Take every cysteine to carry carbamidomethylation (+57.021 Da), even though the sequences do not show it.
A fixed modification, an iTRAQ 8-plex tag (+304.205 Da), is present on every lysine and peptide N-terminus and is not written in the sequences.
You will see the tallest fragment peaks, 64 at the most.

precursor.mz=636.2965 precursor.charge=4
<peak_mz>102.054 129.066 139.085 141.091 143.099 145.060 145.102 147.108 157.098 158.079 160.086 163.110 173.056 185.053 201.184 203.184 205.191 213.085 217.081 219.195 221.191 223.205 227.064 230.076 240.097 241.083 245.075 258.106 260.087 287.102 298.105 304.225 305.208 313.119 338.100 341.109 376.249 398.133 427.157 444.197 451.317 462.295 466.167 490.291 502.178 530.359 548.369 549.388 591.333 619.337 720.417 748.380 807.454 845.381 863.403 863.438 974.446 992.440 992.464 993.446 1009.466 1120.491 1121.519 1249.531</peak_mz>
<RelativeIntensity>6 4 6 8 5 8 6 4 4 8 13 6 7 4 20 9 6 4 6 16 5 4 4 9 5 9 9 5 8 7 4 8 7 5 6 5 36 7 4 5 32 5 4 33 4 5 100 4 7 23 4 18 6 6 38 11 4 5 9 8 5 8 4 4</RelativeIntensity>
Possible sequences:
1. ANEEDEQEEGGDGASGDPK, 99%
Theoretical neutral mass: 2541.1564 Da
Mass error: +0.2 ppm
Protein match: 28 kDa heat- and acid-stable phosphoprotein (Pdap1, Q3UHX2)
Residues: 34-52
Organism: Mus musculus
Order not shown by the fragments: E9-A14, G16-D17
Marked peaks: 451.317 -> y1, 548.369 -> y2, 720.417 -> y4, 807.454 -> y5, 376.249 -> b1, 490.291 -> b2, 619.337 -> b3, 748.380 -> b4, 863.403 -> b5, 992.440 -> b6, 1120.491 -> b7, 1249.531 -> b8, 530.359 -> y2-H2O, 845.381 -> b5-H2O, 974.446 -> b6-H2O, 462.295 -> a2, 591.333 -> a3, 129.066 -> internal GA, 145.060 -> internal SG, 173.056 -> internal GD, 213.085 -> internal DP, 217.081 -> internal ED-CO, 227.064 -> internal ED-H2O, 230.076 -> internal GGD, 240.097 -> internal EQ-H2O, 245.075 -> internal ED, 258.106 -> internal EQ, 260.087 -> internal SGD, 502.178 -> internal EDEQ, 102.054 -> imm(E)

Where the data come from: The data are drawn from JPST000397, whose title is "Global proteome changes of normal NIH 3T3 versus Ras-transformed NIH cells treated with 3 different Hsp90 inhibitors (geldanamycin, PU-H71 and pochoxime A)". The specimen is from Mus musculus. Recorded for this sample: material: cultured fibroblast cells; time: 24 h treatment; medium: DMEM with 10% fetal bovine serum; mixed in run: normal NIH-3T3 and Ras-transformed NIH-3T3 cells treated with vehicle (DMSO), geldanamycin, PU-H71 or pochoxime A. The digesting enzyme was trypsin. Instrument: TripleTOF 5600.